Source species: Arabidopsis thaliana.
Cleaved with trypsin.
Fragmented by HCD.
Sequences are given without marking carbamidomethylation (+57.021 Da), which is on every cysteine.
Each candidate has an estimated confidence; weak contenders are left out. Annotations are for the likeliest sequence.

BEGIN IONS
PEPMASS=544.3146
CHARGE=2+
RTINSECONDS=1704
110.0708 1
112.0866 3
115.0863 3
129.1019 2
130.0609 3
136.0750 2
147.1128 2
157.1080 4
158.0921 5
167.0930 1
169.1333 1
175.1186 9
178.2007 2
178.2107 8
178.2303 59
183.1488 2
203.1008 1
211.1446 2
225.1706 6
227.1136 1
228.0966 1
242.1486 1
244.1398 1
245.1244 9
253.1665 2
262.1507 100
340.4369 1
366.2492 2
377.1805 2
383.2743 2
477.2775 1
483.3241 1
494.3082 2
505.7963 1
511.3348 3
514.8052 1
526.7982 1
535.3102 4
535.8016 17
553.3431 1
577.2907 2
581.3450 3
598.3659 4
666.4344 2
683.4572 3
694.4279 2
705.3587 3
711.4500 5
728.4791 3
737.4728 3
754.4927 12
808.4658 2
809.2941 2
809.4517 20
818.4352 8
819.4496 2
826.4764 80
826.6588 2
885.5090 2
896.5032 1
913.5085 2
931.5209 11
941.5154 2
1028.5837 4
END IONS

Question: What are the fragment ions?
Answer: y1 at 175.1186; y2 at 262.1507; y3 at 377.1805; y5 at 577.2907; y7 at 818.4352; y8 at 931.5209; b3 at 383.2743; b4 at 511.3348; b5 at 598.3659; b6 at 711.4500; b7 at 826.4764; b8 at 913.5085; y1-H2O at 157.1080; y1-NH3 at 158.0921; y2-H2O at 244.1398; y2-NH3 at 245.1244; b2-NH3 at 253.1665; b3-NH3 at 366.2492; b4-NH3 at 494.3082; b5-NH3 at 581.3450; b6-NH3 at 694.4279; b7-H2O at 808.4658; b7-NH3 at 809.4517; a6 at 683.4572; a8 at 885.5090; p-H2O++ at 535.3102; p-NH3++ at 535.8016; internal LQ at 242.1486; Imm-R-NH3 at 112.0866

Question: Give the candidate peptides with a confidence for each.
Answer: RILQSLDSR 99%